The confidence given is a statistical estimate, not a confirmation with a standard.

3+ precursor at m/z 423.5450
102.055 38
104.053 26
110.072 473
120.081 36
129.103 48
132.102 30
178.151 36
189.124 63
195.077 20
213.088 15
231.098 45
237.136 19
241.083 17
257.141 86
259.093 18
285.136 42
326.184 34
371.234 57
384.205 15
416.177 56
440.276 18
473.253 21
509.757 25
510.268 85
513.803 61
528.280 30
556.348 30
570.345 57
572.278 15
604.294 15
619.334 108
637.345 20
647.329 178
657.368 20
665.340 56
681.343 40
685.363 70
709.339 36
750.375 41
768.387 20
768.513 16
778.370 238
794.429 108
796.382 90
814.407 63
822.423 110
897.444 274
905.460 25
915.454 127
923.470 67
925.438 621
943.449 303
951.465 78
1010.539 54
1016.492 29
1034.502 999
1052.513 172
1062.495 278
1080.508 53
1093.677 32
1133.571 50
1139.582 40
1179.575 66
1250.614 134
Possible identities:
#1 EEIRHMFHVA, 0.99
Modifications: none | Formula: C56H85N17O15S | Matched intensity: 56% | Bond coverage: 8 of 9 | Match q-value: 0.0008 | Protein's organism: Homo sapiens | Measured neutral mass: 1267.613 Da | Order not fixed by the main ion series: I3-R4
Identified fragments:
102.055,a1+
104.053,immonium M
110.072,immonium H
120.081,immonium F
189.124,y2+
231.098,a2+
237.136,HV internal
241.083,b2-H2O+
257.141,FH-CO internal
259.093,b2+
285.136,FH internal
326.184,y3+
384.205,FHV internal
416.177,HMF internal
473.253,y4+
510.268,b4-H2O+
528.280,b4+
572.278,RHMF internal
604.294,y5+
637.345,a5+
647.329,b5-H2O+
665.340,b5+
768.387,a6+
778.370,b6-H2O+
796.382,b6+
915.454,a7+
925.438,b7-H2O+
943.449,b7+
1010.539,y8+
1052.513,a8+
1062.495,b8-H2O+
1080.508,b8+
1139.582,y9+
1179.575,b9+

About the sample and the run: The sample is from Homo sapiens. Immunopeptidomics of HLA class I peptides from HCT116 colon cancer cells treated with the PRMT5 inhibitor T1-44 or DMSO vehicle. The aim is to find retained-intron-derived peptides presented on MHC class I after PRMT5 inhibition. The sample: strain: HCT116; material: colon cancer cells. Digestion enzyme: none used. Spectrometer: Orbitrap Fusion Lumos.